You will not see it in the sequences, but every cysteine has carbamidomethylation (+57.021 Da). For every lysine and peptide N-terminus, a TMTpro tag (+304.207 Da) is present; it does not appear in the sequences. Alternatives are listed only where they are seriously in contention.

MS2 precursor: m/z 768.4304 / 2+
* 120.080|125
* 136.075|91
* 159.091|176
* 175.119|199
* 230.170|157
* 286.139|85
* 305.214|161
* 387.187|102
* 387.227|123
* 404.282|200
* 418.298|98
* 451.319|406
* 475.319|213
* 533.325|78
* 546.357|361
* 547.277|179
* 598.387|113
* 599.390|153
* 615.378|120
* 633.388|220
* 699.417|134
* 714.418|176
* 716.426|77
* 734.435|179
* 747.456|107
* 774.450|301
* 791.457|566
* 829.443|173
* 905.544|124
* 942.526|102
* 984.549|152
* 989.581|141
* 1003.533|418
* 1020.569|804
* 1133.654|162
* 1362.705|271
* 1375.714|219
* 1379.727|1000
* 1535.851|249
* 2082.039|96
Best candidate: LDTLLEWWR - very strong
Mass error: -0.4 ppm; Intensity explained: 20%; Backbone bonds with an ion: 5 of 8; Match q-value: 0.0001; Protein match: Transmembrane protein 168 (Tmem168, Q91VX9); Position in protein: 522-530
Fragment ions: 175.119 is y1+ | 547.277 is y3+ | 1003.533 is y7+ | 418.298 is b1+ | 533.325 is b2+ | 747.456 is b4+ | 989.581 is b6+ | 1535.851 is parent+ | 159.091 is imm(W) | 305.214 is whole tag

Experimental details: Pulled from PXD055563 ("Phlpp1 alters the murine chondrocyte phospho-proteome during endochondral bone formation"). The sample analysed here came from Mus musculus. The sample: material: chondrocytes; extract: total protein (unenriched); fraction: 10. The digestion used trypsin. Acquisition instrument: Orbitrap Fusion Lumos.